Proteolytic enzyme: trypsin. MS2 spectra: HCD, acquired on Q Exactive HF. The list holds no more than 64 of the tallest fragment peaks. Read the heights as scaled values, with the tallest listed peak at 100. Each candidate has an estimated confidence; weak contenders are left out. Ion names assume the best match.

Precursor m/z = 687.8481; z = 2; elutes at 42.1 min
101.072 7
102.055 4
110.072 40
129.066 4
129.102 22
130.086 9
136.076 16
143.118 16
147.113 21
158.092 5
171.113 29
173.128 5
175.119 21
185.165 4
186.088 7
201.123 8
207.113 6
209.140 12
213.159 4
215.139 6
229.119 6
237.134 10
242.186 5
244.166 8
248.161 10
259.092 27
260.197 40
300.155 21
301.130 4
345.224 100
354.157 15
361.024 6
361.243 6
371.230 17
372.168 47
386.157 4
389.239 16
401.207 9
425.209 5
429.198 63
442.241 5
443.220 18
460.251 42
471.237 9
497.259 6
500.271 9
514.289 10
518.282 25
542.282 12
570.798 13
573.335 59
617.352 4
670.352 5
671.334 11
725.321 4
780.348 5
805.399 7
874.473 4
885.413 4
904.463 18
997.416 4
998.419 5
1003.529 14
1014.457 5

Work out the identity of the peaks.
102.055 imm(E), 110.072 imm(H), 129.102 y1-18, 130.086 y1-17, 136.076 imm(Y), 147.113 y1, 207.113 a2, 248.161 y2, 354.157 b3-18, 361.243 y3, 372.168 b3, 471.237 b4, 570.798 y10^2, 805.399 y7, 885.413 b8, 904.463 y8, 1003.529 y9, 1014.457 b9

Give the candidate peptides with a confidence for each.
AYHVVDEAELTK (confidence 0.99)

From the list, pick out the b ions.
b3, b4, b8 and b9.

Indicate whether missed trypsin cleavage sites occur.
No.

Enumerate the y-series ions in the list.
y1, y2, y3, y7, y8, y9 and y10.

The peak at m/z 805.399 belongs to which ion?
At m/z 805.399 the ion is y7, which denotes the last 7 residues (DEAELTK), charge 1+.